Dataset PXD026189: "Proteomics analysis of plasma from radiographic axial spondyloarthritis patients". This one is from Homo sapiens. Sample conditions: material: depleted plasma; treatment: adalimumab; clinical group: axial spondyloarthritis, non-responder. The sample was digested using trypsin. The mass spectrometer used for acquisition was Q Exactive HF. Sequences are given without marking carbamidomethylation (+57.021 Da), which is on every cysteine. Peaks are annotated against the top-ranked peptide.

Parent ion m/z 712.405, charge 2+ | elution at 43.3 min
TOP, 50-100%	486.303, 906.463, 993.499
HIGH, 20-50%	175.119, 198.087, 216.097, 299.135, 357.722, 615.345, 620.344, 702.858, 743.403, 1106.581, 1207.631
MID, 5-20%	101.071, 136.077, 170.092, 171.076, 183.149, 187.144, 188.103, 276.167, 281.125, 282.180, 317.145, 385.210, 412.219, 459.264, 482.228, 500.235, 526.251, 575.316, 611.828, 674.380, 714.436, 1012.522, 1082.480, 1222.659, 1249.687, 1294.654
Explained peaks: y(1) (175.12); y(4) (459.26); y(6) (714.44); y(6)^2 (357.72); y(11)^2 (620.34); b(3) (282.18); b(12) (1249.69); y(9)-NH3 (1012.52); y(11)-NH3 (1222.66); y(11)-NH3^2 (611.83); int(PLAED) (526.25)
Best match: LAPLAEDVRGNLR (confidence 90%)
Mods: none
Formula: C61H106N20O19
From protein: Apolipoprotein A-IV (APOA4, P06727)
Order not fixed by the main ion series: L1-A2, L4-D7, V8-R9, G10-L12
Probably co-isolated: QSTLSYQEPLRT (2+, m/z 711.87): b(2) (216.10); y(2) (276.17); b(3) (317.15); y(4) (486.30); y(5) (615.35); y(6) (743.40); y(7) (906.46); y(8) (993.50); y(9) (1106.58); y(10) (1207.63); y(11) (1294.65)